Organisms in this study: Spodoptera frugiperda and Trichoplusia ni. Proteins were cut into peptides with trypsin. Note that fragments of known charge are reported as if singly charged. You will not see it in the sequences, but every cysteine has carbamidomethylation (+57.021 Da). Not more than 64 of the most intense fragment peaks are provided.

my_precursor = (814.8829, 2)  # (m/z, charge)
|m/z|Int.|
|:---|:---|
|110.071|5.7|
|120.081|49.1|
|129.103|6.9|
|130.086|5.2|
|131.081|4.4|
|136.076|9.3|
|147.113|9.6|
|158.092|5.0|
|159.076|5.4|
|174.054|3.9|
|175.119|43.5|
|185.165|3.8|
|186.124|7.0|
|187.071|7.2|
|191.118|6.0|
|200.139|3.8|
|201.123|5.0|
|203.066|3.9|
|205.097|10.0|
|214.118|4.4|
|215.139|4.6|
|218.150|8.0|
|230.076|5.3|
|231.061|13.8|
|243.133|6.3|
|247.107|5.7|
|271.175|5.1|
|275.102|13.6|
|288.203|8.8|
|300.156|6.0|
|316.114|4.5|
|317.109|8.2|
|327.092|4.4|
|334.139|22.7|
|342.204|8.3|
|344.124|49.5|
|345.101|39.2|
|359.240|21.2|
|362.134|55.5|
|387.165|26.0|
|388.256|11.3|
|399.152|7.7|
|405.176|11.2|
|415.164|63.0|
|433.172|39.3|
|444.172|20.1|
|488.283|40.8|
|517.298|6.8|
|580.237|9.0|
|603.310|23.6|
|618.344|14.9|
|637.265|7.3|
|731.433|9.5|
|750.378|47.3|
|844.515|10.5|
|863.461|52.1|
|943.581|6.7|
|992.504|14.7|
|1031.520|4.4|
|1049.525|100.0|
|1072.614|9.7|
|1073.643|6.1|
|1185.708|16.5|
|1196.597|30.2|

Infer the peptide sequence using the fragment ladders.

The 2+ precursor at m/z 814.8829 corresponds to a neutral mass of 1627.751 Da.

Starting from water plus a proton (19.018), the y series reads from the C-terminus:
y1 175.119: +156.101 = R
y2 288.203: +113.084 = L/I
y3 359.240: +71.037 = A
y4 488.283: +129.043 = E
y5 603.310: +115.027 = D
y6 750.378: +147.068 = F
y7 863.461: +113.083 = L/I
y8 992.504: +129.043 = E
y9 1049.525: +57.021 = G
y10 1196.597: +147.072 = F
What is left from the last y ion to MH+: 432.16 = a gap, not read here

b ions in order from the N-terminus, measured from a proton (1.007):
b(n) 275.102: +274.095 = a gap, not read here
b(n) 362.134: +87.032 = S
b(n) 433.172: +71.038 = A
b(n) 580.237: +147.065 = F
b(n) 637.265: +57.028 = G

Combined: [274.095 Da]SAFGELFDEALR. These steps give only the mass of each gap. Leu and Ile weigh the same, so both are written L.

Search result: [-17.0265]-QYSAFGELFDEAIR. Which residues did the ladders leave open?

Gap 274.095 -> [-17.0265]-QY (274.095)
The peptide's calculated mass is 1627.752 Da.

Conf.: firm, 99%
Peak assignments:
120.081 imm F
131.081 int(SA-CO)
136.076 imm Y
158.092 y1-NH3
159.076 int(SA)
175.119 y1
187.071 int(GE)
205.097 int(FG)
215.139 int(EL-CO)
243.133 int(EL)
247.107 a2
271.175 y2-NH3
275.102 b2
288.203 y2
300.156 int(GEL)
316.114 int(DEA)
334.139 a3
344.124 b3-H2O
359.240 y3
362.134 b3
405.176 a4
415.164 b4-H2O
433.172 b4
488.283 y4
580.237 b5
603.310 y5
637.265 b6
750.378 y6
863.461 y7
992.504 y8
1031.520 y9-H2O
1049.525 y9
1196.597 y10